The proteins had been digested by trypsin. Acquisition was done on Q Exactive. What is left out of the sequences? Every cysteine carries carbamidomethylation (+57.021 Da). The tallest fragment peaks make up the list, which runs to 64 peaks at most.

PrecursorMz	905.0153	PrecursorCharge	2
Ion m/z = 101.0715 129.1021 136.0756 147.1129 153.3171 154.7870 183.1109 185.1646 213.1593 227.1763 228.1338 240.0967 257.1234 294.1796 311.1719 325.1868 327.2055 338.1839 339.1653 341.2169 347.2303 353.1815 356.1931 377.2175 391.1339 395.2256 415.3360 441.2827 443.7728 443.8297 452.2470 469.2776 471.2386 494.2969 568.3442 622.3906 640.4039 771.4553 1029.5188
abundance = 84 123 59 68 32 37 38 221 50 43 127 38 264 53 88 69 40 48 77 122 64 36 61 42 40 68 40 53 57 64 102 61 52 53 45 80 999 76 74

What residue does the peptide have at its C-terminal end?
That is lysine (K).

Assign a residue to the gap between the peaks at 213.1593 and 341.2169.
The gap equals 128.0576 and corresponds to glutamine (Q), which has a residue mass of 128.0586.

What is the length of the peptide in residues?
17 residues long.

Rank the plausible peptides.
LVQGAVLVEEMPPVTVK
Match confidence: 0.99

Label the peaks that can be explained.
101.0715,Q immonium
129.1021,y1-H2O
147.1129,y1
185.1646,a2
213.1593,b2
228.1338,internal VQ
257.1234,internal QGA
294.1796,internal PPV
341.2169,b3
347.2303,y3
356.1931,internal VQGA
441.2827,a5
452.2470,b5-NH3
469.2776,b5
494.2969,internal PPVTV
568.3442,b6
622.3906,y6-H2O
640.4039,y6
771.4553,y7
1029.5188,y9

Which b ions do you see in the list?
b2, b3, b5 and b6.